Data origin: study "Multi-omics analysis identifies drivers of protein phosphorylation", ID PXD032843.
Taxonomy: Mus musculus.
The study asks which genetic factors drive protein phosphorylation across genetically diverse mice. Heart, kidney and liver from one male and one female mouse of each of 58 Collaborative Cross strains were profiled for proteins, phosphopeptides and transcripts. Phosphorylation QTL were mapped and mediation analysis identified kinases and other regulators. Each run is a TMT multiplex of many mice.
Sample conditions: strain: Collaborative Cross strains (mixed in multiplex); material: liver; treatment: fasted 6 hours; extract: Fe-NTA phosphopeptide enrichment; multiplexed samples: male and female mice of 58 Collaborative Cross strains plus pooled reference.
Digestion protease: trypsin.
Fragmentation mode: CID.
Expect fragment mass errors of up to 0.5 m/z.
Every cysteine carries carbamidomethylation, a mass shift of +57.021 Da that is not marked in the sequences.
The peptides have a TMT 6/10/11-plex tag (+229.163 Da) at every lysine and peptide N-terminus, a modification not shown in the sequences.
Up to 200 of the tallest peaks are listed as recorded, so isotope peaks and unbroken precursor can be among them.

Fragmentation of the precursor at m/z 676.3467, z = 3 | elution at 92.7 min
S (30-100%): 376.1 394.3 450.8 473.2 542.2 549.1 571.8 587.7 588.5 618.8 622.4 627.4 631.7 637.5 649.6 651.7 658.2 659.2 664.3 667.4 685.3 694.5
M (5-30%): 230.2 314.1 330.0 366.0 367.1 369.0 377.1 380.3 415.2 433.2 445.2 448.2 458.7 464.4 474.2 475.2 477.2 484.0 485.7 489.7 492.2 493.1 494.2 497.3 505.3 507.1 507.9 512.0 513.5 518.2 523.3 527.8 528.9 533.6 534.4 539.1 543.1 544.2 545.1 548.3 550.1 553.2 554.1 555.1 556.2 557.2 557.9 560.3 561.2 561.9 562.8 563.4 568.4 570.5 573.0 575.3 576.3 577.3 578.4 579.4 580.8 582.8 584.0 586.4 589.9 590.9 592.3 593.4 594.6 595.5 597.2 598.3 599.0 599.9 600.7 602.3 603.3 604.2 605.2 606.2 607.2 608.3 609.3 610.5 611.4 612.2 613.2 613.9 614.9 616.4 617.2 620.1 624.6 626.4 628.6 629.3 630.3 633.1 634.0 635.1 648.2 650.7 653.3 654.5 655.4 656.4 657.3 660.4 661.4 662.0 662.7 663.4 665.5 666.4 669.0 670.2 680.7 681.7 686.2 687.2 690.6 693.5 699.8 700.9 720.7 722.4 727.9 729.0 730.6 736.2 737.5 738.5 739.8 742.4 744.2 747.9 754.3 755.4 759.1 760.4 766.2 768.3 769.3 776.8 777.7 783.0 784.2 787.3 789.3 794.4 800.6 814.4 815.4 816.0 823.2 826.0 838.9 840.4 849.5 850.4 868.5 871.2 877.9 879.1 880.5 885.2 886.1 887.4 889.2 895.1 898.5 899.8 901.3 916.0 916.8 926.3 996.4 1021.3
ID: GFDTHLLETGS[+79.9663]PSK (medium); else GFDTHLLETGSPS[+79.9663]K (very low)
The fragments leave the site open.
Annotated peaks (top candidate): y1+ = 376.1 | y3+ = 560.3 | b3+ = 549.1 | b6++ = 450.8 | b8++ = 571.8 | b9++ = 622.4 | y4-H3PO4+ = 629.3 | b11-H3PO4++ = 685.3 | b5++ or y6-H3PO4++ = 394.3 | b5+ or y6-H3PO4+ = 787.3 | y1+ iso1 = 377.1 | b3+ iso1 = 550.1 | y4-H3PO4+ iso1 = 630.3